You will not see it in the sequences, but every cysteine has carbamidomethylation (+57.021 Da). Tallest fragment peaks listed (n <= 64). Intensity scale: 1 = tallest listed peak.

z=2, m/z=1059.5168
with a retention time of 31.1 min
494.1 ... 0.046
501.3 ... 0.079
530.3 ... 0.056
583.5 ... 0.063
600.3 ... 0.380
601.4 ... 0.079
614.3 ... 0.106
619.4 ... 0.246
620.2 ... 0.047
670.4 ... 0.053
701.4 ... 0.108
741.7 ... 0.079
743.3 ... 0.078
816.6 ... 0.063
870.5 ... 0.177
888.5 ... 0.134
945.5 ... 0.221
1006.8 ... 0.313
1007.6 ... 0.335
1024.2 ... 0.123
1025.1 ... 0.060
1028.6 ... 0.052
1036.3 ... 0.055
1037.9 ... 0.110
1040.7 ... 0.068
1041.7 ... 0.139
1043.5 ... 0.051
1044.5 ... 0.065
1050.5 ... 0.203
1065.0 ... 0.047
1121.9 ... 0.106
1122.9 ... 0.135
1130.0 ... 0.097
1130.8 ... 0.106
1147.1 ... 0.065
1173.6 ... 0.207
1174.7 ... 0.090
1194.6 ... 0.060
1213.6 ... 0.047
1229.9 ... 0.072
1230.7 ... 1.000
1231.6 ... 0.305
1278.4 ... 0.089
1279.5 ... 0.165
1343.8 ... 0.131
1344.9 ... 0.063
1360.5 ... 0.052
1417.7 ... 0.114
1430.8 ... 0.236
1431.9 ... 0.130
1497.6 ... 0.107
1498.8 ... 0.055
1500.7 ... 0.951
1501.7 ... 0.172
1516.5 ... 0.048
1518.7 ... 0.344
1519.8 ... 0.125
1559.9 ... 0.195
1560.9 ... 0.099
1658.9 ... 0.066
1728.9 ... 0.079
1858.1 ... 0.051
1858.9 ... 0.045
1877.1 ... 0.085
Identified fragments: 600.3 [y5] | 701.4 [y6 +T] | 816.6 [y7 +D] | 1230.7 [y11] | 1343.8 [y12 +I] | 1430.8 [y13 +S] | 1559.9 [y14 +E] | 1658.9 [y15 +V] | 1877.1 [y17 +SM] | 888.5 [b8] | 1417.7 [b13] | 1518.7 [b14 +T] | 1728.9 [b16 +PI] | 1858.1 [b17 +E] | 583.5 [y5-NH3] | 1043.5 [y9-NH3] | 1213.6 [y11-NH3] | 670.4 [b6-H2O] | 870.5 [b8-H2O] | 1040.7 [b10-H2O] | 1500.7 [b14-H2O] | 945.5 [y8 or b9] | 1173.6 [y10 or b11] | 1050.5 [p-H2O(2+)] | 601.4 [y5 M+1] | 1231.6 [y11 M+1] | 1344.9 [y12 M+1] | 1431.9 [y13 M+1] | 1501.7 [b14-H2O M+1] | 1519.8 [b14 M+1] | 1560.9 [y14 M+1]
Peptide matches:
* IQSMVESIGLDEDTPIENK (near certain)
Elemental formula: C89H148N22O35S; Theoretical neutral mass: 2117.0198 Da; Precursor mass error: -0.4 ppm; Intensity explained: 64%; Cleavages seen: 11 of 18; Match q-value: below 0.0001; Organism: Eubacterium limosum; Observed mass: 2117.019 Da

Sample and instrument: Species of origin: Eubacterium limosum. Sample conditions: strain: ATCC 8486; material: cells; medium: defined medium with 50 mM proline betaine; treatment: growth substrate proline betaine. Peptides were produced with trypsin as the protease. Data were collected on Orbitrap Fusion. Fragments were measured at unit resolution, so match them within 0.5 m/z.